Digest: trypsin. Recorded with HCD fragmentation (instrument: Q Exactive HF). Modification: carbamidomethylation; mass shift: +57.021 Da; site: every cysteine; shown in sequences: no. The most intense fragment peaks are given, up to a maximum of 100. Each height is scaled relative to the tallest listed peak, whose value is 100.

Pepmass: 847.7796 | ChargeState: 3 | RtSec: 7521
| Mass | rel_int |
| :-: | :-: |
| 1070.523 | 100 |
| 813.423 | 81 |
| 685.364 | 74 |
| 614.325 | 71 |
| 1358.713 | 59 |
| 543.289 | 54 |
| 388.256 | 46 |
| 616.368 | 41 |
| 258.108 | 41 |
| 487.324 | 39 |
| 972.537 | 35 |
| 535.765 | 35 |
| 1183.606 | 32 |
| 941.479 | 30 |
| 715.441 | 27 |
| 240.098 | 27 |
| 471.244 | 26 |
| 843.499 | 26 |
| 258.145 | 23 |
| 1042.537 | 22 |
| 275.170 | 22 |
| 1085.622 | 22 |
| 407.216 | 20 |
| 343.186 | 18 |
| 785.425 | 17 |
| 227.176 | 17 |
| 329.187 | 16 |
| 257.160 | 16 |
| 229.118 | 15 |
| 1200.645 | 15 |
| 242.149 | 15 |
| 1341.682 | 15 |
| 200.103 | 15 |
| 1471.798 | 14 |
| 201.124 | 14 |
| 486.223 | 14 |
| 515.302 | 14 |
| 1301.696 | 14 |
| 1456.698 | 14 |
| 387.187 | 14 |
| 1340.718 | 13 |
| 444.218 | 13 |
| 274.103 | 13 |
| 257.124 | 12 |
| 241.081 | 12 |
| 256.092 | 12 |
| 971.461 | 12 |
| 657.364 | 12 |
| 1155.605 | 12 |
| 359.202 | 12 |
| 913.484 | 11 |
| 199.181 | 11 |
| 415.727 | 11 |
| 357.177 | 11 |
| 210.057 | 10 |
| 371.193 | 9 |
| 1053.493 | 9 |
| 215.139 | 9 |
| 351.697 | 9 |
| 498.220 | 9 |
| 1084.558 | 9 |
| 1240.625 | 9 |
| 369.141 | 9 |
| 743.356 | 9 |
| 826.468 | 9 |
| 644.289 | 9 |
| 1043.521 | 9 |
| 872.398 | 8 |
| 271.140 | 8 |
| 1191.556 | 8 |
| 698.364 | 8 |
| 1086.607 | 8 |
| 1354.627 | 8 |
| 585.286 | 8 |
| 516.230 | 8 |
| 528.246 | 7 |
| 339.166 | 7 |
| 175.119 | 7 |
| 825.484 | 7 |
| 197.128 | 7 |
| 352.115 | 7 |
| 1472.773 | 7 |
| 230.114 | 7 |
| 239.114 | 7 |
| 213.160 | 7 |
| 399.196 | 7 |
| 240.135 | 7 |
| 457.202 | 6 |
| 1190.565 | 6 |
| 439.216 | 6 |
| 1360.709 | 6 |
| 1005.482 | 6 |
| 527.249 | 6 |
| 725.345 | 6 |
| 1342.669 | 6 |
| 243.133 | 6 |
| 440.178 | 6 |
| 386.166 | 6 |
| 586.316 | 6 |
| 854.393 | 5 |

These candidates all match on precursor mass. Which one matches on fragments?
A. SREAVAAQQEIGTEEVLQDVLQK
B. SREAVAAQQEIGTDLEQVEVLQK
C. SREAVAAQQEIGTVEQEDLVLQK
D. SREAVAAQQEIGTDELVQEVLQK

Option B.

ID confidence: 0.99
Identified fragments:
mz,ion
275.170,y2 +QK
388.256,y3 +L
487.324,y4 +V
616.368,y5 +E
715.441,y6 +V
843.499,y7 +Q
972.537,y8 +E
1085.622,y9 +L
1200.645,y10 +D
1301.696,y11 +T
1358.713,y12 +G
1471.798,y13 +I
444.218,b4
543.289,b5 +V
614.325,b6 +A
685.364,b7 +A
343.186,b7^2
813.423,b8 +Q
407.216,b8^2
941.479,b9 +Q
471.244,b9^2
1070.523,b10 +E
535.765,b10^2
1183.606,b11 +I
1240.625,b12 +G
1341.682,b13 +T
1456.698,b14 +D
257.160,y2-H2O
258.145,y2-NH3
825.484,y7-H2O
826.468,y7-NH3
1340.718,y12-H2O
1053.493,b10-NH3
527.249,b10-NH3^2
657.364,a7
785.425,a8
913.484,a9
1155.605,a11
200.103,int AQ
201.124,int DL-CO
213.160,int VL
215.139,int EI-CO
229.118,int DL
230.114,int QE-CO
240.098,int QE-H2O
242.149,int LQ
243.133,int EI
256.092,int GTD-H2O
257.124,int QQ
258.108,int QE
271.140,int AAQ
274.103,int GTD
339.166,int EQV-H2O
357.177,int EQV
371.193,int QEI
386.166,int QQE
387.187,int IGTD
399.196,int AAQQ
457.202,int AQQE
486.223,int DLEQ